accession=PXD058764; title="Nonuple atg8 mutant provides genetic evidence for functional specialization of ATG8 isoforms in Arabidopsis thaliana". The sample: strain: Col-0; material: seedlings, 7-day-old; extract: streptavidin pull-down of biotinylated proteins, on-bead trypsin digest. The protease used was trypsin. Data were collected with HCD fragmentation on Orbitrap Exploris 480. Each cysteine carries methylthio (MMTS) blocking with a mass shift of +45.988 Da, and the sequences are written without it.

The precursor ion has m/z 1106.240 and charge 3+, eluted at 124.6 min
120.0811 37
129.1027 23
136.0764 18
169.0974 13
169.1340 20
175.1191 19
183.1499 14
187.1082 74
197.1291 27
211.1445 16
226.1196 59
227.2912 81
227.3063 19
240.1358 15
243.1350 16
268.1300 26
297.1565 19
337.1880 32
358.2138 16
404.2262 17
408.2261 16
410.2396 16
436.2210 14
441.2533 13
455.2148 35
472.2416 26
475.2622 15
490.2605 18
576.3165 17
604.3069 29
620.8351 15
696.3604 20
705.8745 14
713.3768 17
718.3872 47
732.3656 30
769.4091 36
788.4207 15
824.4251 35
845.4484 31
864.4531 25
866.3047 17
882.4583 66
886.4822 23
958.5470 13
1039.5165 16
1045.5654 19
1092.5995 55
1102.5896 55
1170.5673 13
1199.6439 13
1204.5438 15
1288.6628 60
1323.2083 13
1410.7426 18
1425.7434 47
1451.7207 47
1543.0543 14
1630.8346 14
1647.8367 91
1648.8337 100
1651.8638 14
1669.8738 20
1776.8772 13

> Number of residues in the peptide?
Peptide length = 30 residues.

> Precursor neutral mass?
Neutral mass: 3315.698 Da; formula: (m/z − 1.00728) × 3.

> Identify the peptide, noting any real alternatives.
(ac)-AKPEEVSVPIFTSLEPVYGEGSLLQEATQR (almost certain)

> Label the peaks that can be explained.
* 120.0811 = immonium F
* 136.0764 = immonium Y
* 169.0974 = int VS-H2O
* 169.1340 = int VP-CO
* 175.1191 = y1
* 183.1499 = int PI-CO
* 187.1082 = int VS
* 197.1291 = int VP
* 211.1445 = int PI
* 243.1350 = int LE
* 358.2138 = int PIF
* 404.2262 = y3
* 455.2148 = int PEEV
* 475.2622 = y4
* 490.2605 = b9++
* 604.3069 = y5
* 696.3604 = b6
* 732.3656 = y6
* 824.4251 = y15++
* 845.4484 = y7
* 864.4531 = b8-H2O
* 882.4583 = b8
* 958.5470 = y8
* 1039.5165 = y19++
* 1045.5654 = y9
* 1092.5995 = b10
* 1102.5896 = y10
* 1288.6628 = y12
* 1451.7207 = y13
* 1630.8346 = y15-NH3
* 1647.8367 = y15
* 1648.8337 = y15 isotope
* 1651.8638 = b15-H2O
* 1669.8738 = b15
* 1776.8772 = y16